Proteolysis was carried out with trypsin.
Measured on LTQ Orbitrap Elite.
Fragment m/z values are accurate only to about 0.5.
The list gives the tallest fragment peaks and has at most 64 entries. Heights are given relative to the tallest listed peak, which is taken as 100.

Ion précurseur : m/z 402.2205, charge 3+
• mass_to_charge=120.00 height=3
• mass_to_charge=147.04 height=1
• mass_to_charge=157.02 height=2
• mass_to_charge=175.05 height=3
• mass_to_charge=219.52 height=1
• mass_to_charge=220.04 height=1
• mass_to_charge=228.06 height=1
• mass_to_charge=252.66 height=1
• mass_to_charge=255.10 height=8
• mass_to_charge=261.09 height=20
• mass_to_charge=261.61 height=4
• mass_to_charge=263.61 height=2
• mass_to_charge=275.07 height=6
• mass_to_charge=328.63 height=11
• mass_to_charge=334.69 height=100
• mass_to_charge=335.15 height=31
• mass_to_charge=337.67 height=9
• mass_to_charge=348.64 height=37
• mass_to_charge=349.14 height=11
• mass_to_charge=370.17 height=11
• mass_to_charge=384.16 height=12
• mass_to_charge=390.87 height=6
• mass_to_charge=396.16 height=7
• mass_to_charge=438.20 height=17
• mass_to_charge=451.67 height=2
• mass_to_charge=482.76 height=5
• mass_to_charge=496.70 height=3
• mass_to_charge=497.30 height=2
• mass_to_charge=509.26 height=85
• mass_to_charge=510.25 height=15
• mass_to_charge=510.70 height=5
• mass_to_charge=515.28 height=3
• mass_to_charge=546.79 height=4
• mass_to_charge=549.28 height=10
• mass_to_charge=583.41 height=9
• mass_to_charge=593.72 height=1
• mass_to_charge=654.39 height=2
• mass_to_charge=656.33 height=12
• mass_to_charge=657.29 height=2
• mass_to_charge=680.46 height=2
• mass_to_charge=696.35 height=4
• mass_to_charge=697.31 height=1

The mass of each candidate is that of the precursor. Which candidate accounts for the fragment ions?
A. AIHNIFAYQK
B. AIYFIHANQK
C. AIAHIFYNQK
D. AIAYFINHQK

A (AIHNIFAYQK). The matched b and y ions number 13 for A, 4 for B, 3 for C and 4 for D.

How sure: 99%
Matched peaks:
- imm. F, 120.00
- y1, 147.04
- y4^2, 255.10
- y5^2, 328.63
- b6^2, 348.64
- b7^2, 384.16
- y3, 438.20
- y4, 509.26
- y4 iso1, 510.25
- y8^2, 510.70
- b5, 549.28
- y5, 656.33
- y5 iso1, 657.29
- b6, 696.35
- b6 iso1, 697.31